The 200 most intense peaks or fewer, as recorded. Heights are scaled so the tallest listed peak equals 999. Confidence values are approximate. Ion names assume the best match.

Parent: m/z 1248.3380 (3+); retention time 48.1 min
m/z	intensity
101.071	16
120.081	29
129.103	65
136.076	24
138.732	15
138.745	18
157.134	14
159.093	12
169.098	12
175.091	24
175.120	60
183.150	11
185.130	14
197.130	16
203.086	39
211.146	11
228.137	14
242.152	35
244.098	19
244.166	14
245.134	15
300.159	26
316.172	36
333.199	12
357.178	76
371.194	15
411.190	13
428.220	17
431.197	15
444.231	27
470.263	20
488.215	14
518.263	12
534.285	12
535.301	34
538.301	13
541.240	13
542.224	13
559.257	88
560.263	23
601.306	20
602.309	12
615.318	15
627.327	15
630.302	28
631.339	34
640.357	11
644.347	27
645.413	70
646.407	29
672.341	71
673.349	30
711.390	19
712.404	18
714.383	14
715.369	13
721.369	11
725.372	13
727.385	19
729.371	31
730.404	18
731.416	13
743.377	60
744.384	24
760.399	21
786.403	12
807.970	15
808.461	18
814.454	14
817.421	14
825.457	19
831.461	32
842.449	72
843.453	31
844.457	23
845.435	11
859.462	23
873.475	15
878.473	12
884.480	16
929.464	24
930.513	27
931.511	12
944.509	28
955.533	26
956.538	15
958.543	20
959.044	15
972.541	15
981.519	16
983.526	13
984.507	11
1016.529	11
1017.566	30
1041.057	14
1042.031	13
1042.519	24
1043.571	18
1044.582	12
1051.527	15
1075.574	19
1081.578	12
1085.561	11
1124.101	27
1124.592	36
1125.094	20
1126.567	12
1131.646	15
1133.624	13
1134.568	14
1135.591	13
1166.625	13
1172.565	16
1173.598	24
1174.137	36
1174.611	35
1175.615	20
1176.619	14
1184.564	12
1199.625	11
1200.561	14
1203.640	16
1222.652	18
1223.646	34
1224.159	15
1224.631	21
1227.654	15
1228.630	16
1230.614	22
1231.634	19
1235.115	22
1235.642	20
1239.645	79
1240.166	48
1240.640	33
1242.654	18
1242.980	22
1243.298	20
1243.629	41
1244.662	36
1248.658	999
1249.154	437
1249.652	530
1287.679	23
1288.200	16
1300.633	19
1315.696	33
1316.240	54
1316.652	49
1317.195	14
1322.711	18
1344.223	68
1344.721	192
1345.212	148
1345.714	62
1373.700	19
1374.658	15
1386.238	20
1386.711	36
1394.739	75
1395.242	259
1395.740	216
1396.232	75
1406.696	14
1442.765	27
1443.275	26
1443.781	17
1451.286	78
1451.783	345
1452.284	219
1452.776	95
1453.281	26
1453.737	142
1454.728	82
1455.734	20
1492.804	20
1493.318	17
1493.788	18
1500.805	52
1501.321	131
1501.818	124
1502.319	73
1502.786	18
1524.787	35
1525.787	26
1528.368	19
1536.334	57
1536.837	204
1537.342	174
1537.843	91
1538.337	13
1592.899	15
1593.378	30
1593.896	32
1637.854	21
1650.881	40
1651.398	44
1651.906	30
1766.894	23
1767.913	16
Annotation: [(101.071, "imm. Q"), (175.091, "a2+"), (175.120, "y1+"), (203.086, "b2+"), (300.159, "int(DIA)"), (316.172, "b3+"), (357.178, "int(LQD)"), (444.231, "b4+"), (470.263, "int(LQDI)"), (541.240, "b5-H2O+"), (542.224, "b5-NH3+"), (559.257, "b5+"), (560.263, "b5+ isotope"), (644.347, "a6+"), (645.413, "y6+"), (672.341, "b6+"), (673.349, "b6+ isotope"), (725.372, "b7-H2O+"), (743.377, "b7+"), (744.384, "b7+ isotope"), (807.970, "y15++"), (814.454, "y8-NH3+"), (831.461, "y8+"), (842.449, "b8+"), (843.453, "b8+ isotope"), (844.457, "b8+ 2nd isotope"), (955.533, "b9+"), (956.538, "b9+ isotope"), (958.543, "y18++"), (959.044, "y18++ isotope"), (1017.566, "y10+"), (1124.101, "y21++"), (1173.598, "y22++"), (1227.654, "y12-NH3+"), (1242.654, "p-NH3+++"), (1242.980, "p-NH3+++ isotope"), (1315.696, "y25++"), (1344.223, "y26++"), (1344.721, "y26++ isotope"), (1345.212, "y26++ 2nd isotope"), (1345.714, "y26++ 3rd isotope"), (1386.238, "y27-NH3++"), (1394.739, "y27++"), (1442.765, "y28-NH3++"), (1443.275, "y28-NH3++ isotope"), (1443.781, "y28-NH3++ 2nd isotope"), (1451.286, "y28++"), (1500.805, "y29++"), (1536.334, "y30++"), (1592.899, "y31++")]
Matches:
1. AMLQDIAVLTGGQVVSEDMGIKLENISVADLGTAKR	90%
PTMs: none
Elemental formula: C160H276N44O54S2
Calculated monoisotopic mass: 3741.9645 Da
Precursor mass error: +7.4 ppm
Bonds covered: 18 of 35
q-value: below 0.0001
Protein: Chaperonin GroEL (groEL, Q72AL6)
Protein positions: 287-322
Organism: Nitratidesulfovibrio vulgaris
Order not shown by the fragments: A1-M2, G12-V14, S16-D18, M19-I21, K22-I26, S27-V28, A29-D30, L31-K35
Likely co-fragmented peptide: VLGFDVVELAPIAGWHAADFAAAR, 2+, precursor 1248.67. Ions: y5+ 535.301, y7+ 721.369, b8+ 859.462, y9+ 929.464, b9+ 972.541, y11+ 1172.565, y14+ 1453.737, y15+ 1524.787, y16+ 1637.854

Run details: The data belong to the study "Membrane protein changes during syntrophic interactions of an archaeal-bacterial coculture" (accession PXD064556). Species in the dataset: Nitratidesulfovibrio vulgaris str. Hildenborough and Methanococcus maripaludis S2. Conditions of this sample: material: whole cells; medium: CCMA medium, anaerobic, 37 °C; time: stationary phase. Protein digestion was performed with trypsin. How were the spectra acquired? On Orbitrap Exploris 480, using HCD.